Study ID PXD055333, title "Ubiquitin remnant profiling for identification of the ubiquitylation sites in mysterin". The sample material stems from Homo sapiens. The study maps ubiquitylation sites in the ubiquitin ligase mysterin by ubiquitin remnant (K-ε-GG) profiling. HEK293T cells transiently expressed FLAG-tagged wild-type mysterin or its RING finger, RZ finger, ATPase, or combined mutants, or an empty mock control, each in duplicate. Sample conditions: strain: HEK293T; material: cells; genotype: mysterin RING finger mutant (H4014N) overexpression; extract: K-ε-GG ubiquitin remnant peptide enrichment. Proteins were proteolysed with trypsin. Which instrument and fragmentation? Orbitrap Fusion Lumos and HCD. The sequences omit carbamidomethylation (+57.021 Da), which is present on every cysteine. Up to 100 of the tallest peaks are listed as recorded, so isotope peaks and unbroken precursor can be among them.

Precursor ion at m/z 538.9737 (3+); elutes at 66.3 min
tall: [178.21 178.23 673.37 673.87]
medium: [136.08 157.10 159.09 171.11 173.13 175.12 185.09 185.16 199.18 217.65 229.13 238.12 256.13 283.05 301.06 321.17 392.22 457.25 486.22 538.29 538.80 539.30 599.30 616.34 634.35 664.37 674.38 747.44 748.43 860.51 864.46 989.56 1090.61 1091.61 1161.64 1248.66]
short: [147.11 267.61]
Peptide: IGVPSATEIIK[+114.0429]ASSK (0.99)
Molecular formula: C70H123N19O24; Calculated monoisotopic mass: 1613.8988 Da; Mass error: +0.3 ppm; Share of listed intensity explained: 49%; Cleavages seen: 12 of 14; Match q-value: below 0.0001; From protein: Nucleolar RNA helicase 2 (DDX21, Q9NR30); Observed mass: 1613.899 Da; Residues the ladder does not order: I1-G2
Labelled peaks:
y1 147.11
int(GV) 157.10
b2 171.11
int(PS) 185.09
int(PSA-H2O) 238.12
int(PSA) 256.13
y3 321.17
y4 392.22
y5-H2O 616.34
y5 634.35
y12-H2O^2 664.37
y12^2 673.37
y12^2 13C 673.87
y6 747.44
y7 860.51
y8 989.56
y9 1090.61
y9 13C 1091.61
y10 1161.64
y11 1248.66